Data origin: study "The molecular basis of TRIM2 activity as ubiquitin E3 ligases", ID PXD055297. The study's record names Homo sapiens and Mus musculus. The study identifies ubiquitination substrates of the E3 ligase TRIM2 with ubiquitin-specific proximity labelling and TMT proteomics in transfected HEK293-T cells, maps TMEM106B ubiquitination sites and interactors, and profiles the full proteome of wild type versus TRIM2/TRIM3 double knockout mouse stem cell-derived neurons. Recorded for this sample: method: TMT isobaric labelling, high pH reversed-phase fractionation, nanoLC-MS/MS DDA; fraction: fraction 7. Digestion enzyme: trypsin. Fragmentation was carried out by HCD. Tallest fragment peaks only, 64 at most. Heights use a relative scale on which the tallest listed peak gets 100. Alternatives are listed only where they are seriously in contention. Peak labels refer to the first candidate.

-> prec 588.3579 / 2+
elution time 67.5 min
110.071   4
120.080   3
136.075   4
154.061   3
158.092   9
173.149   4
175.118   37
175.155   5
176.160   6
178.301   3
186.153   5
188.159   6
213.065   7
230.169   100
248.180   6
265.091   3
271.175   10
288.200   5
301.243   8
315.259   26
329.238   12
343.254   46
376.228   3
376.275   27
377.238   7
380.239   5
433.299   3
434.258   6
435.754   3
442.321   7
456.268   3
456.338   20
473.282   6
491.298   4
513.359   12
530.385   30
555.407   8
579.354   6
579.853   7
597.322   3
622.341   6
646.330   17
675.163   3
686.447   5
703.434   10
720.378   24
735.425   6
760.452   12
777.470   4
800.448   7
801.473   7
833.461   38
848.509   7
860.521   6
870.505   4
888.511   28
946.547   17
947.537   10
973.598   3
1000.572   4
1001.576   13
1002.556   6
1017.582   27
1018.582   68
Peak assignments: y1-NH3 158.092 | y1 175.118 | whole tag 230.169 | y2-NH3 271.175 | y2 288.200 | a1 315.259 | b1 343.254 | b2 456.338 | y4 473.282 | b3 513.359 | prec-H2O 2+ 579.354 | prec-H2O 2+ isotope 579.853 | y5-NH3 646.330 | b4 703.434 | y6 720.378 | b5 760.452 | y7 833.461 | a6 860.521 | b6-H2O 870.505 | b6 888.511
Plausible peptides: {"(tmt)-LIGW(kyn)GQIR": "high"}
Molecular formula: C51[13C]4H91N14[15N]O13
Calculated mass: 1174.7025 Da
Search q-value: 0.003